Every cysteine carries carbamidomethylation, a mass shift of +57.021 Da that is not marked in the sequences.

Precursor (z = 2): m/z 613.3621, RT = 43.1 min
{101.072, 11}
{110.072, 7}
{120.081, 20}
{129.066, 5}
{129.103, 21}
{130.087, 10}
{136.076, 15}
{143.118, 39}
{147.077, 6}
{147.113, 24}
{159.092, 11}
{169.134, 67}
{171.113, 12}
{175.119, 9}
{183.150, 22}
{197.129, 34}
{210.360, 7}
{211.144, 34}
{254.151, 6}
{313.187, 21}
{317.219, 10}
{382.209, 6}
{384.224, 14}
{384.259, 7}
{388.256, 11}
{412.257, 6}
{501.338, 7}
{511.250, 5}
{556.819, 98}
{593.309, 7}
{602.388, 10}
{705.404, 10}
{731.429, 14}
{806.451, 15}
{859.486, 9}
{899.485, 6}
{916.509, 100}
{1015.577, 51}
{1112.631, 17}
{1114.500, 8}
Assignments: 916.509 y9; 556.819 y11^2; 169.134 int. PV-CO; 1015.577 y10; 143.118 int. GL-CO; 197.129 int. PV; 211.144 b2; 147.113 y1; 183.150 a2; 129.103 y1-H2O; 1112.631 y11; 731.429 y7; 171.113 int. GL; 388.256 y4; 101.072 imm. Q; 602.388 y6; 317.219 y3; 130.087 y1-NH3; 859.486 y8; 501.338 y5; 899.485 y9-NH3; 382.209 int. PVGQ; 254.151 int. PVG; 511.250 int. PVGQE; 129.066 int. AG
Peptide: IPVGQETLAGLK
Posterior probability: 0.99
Chemical formula: C55H96N14O17; Calculated monoisotopic mass: 1224.7078 Da; Matched intensity: 79%; Precursor neutral mass: 1224.710 Da; Specificity: one end was not made by the enzyme

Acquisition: Source organism: Actinia fragacea. Conditions of this sample: extract: SDT buffer protein extract, trypsin digest. The proteins had been digested by trypsin. Run on Q Exactive HF, fragmented with HCD.